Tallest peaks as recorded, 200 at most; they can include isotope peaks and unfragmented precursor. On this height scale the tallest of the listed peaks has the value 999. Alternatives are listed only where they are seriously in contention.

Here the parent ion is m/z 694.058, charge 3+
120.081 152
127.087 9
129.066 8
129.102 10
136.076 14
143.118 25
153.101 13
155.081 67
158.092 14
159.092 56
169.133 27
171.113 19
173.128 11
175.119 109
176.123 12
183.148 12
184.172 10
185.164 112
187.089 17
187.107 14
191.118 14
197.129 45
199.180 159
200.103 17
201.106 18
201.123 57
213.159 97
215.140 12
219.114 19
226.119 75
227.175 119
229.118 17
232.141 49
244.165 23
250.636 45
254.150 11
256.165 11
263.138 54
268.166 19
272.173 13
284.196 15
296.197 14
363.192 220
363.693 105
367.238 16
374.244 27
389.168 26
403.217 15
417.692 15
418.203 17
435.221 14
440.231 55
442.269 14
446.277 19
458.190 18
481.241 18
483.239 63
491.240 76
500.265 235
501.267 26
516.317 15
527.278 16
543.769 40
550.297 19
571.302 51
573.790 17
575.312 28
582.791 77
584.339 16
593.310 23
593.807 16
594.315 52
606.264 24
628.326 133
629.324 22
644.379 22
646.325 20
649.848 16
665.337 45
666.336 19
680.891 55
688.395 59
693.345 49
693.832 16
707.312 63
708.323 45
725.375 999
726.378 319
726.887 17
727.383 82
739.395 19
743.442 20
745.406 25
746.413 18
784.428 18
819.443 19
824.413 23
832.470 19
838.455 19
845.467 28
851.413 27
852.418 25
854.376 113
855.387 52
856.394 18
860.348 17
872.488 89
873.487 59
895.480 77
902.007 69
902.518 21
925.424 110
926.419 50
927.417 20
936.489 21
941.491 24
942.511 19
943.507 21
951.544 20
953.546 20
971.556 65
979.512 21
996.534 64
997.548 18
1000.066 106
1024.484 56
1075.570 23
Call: LLFAAGAVEVLTGIPGAPPMR
How sure: 0.99
Elemental formula: C96H158N24O25S | Calculated mass: 2079.1551 Da | Matched intensity: 63% | Source protein: Uncharacterized GMC-type oxidoreductase Rv0492c (Rv0492c, P9WMV7) | Protein positions: 519-539 | Species: Mycobacterium tuberculosis | Neutral mass: 2079.152 Da | Stretches of unproven order: G6-A7, P19-M20
Ions assigned: 120.081 = imm. F; 127.087 = PG-CO internal; 129.066 = AG internal; 143.118 = AV-CO internal; 155.081 = PG internal; 158.092 = y1-NH3; 171.113 = AV internal; 175.119 = y1; 176.123 = y1 iso1; 185.164 = VL-CO internal; 191.118 = FA-CO internal; 197.129 = LT-H2O internal; 199.180 = a2; 200.103 = AAG internal; 201.123 = VE-CO internal; 213.159 = VL internal; 215.140 = LT internal; 219.114 = FA internal; 226.119 = PGA internal; 227.175 = b2; 229.118 = VE internal; 250.636 = y4 2+; 268.166 = GIP internal; 363.192 = y7 2+; 363.693 = y7 2+ iso1; 374.244 = b3; 403.217 = y3; 483.239 = y4-NH3; 500.265 = y4; 501.267 = y4 iso1; 516.317 = b5; 571.302 = y5; 628.326 = y6; 629.324 = y6 iso1; 644.379 = b7; 725.375 = y7; 726.378 = y7 iso1; 727.383 = y7 iso2; 743.442 = b8; 745.406 = y15-H2O 2+; 838.455 = y8; 872.488 = b9; 873.487 = b9 iso1; 895.480 = y9; 953.546 = b10-H2O; 971.556 = b10; 996.534 = y10; 997.548 = y10 iso1

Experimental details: This one is from Mycobacterium tuberculosis TBR27. Recorded for this sample: material: inner membrane domain fraction; medium: Middlebrook 7H9 with OADC. Proteolytic enzyme: trypsin. Which instrument? Q Exactive.